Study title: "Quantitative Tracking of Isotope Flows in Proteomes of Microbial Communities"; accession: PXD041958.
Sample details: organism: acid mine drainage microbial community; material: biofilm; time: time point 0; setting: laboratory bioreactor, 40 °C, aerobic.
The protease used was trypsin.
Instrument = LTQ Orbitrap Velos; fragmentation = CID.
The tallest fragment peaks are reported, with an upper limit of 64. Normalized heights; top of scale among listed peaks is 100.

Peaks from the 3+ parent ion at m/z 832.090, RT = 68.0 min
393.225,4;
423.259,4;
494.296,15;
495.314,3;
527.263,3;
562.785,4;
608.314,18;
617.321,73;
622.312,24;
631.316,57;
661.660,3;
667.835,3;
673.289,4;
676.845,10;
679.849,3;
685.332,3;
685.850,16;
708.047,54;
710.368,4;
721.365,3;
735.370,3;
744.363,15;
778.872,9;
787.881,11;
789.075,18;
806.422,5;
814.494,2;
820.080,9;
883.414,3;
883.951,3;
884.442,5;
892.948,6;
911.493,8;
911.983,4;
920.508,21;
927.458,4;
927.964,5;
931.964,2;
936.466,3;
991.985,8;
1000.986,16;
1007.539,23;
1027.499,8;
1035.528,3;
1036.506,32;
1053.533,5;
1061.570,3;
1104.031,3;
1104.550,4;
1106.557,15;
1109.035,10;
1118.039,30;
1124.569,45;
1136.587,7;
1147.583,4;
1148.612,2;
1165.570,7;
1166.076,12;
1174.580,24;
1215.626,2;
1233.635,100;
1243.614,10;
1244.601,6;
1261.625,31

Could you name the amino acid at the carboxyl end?
Lysine, written K.

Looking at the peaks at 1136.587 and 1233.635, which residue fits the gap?
A residue mass of 97.053, that of proline (P), matches the observed gap of 97.048.

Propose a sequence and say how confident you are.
{"EAGDSGRPIGLAHPESPLSEAYLK": "almost certain"}

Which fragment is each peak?
- 1233.635: y11
- 617.321: y11^2
- 631.316: b13^2
- 1124.569: b12
- 1036.506: b21^2
- 1261.625: b13
- 1118.039: b22^2
- 1174.580: b23^2
- 622.312: b13-H2O^2
- 1007.539: y9
- 920.508: y8
- 608.314: y11-H2O^2
- 789.075: y23^3
- 685.850: y12^2
- 1000.986: b20^2
- 1106.557: b12-H2O
- 744.363: b15^2
- 494.296: y4
- 1166.076: b23-NH3^2
- 787.881: b16^2
- 676.845: y12-H2O^2
- 1109.035: b22-H2O^2
- 1243.614: b13-H2O
- 778.872: b16-H2O^2
- 991.985: b20-H2O^2
- 911.493: y17^2
- 1027.499: b21-H2O^2
- 1165.570: b23-H2O^2
- 1136.587: y10
- 892.948: b18^2
- 1244.601: b13-NH3
- 1053.533: b11
- 927.964: b19-H2O^2 iso1
- 884.442: b18-NH3^2
- 806.422: y15^2
- 673.289: b7
- 927.458: b19-H2O^2
- 423.259: y3
- 562.785: b12^2
- 710.368: y6
- 1147.583: y22^2
- 721.365: y13^2
- 883.951: b18-H2O^2
- 1061.570: y20^2
- 527.263: b11^2
- 936.466: b19^2
- 679.849: b14^2
- 1035.528: b11-H2O
- 1215.626: y11-H2O